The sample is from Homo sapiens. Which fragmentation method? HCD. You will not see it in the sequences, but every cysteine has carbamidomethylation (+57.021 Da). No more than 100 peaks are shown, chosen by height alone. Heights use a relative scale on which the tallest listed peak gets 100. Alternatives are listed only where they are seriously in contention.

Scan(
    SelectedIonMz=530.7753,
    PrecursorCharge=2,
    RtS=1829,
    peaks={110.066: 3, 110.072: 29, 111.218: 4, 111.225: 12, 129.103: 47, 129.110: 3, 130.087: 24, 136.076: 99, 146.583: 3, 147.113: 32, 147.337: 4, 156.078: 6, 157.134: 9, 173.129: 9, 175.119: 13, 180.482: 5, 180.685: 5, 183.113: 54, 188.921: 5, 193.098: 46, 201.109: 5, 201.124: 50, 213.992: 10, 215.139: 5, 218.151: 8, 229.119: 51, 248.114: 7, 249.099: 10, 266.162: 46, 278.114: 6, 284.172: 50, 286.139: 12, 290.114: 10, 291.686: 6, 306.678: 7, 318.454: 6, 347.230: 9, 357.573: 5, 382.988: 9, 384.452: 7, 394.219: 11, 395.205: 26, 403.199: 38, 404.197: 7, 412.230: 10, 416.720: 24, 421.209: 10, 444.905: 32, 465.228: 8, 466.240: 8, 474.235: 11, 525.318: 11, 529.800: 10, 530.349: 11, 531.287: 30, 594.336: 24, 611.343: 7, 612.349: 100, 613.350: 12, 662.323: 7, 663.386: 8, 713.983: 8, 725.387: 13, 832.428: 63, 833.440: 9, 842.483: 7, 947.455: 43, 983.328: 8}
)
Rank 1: LN(deam)GYSLQHK 0.99
Calculated monoisotopic mass: 1059.5349 Da; Error: +1.1 ppm; Cleavages seen: 8 of 8; Source protein: Chromodomain-helicase-DNA-binding protein 4 (CHD4, Q14839); Residues whose order the peaks leave open: none
Explained peaks: y1+ 147.113, y2+ 284.172, y3+ 412.230, y4+ 525.318, y5+ 612.349, y5++ 306.678, y7+ 832.428, y7++ 416.720, y8+ 947.455, y8++ 474.235, b2+ 229.119, b3+ 286.139, y1-H2O+ 129.103, y1-NH3+ 130.087, y2-H2O+ 266.162, y3-H2O+ 394.219, y3-NH3+ 395.205, y5-H2O+ 594.336, y8-H2O++ 465.228, a2+ 201.124, internal-GYSL 421.209, internal-SLQH 466.240, imm H 110.072, imm Y 136.076, y5+ iso1 613.350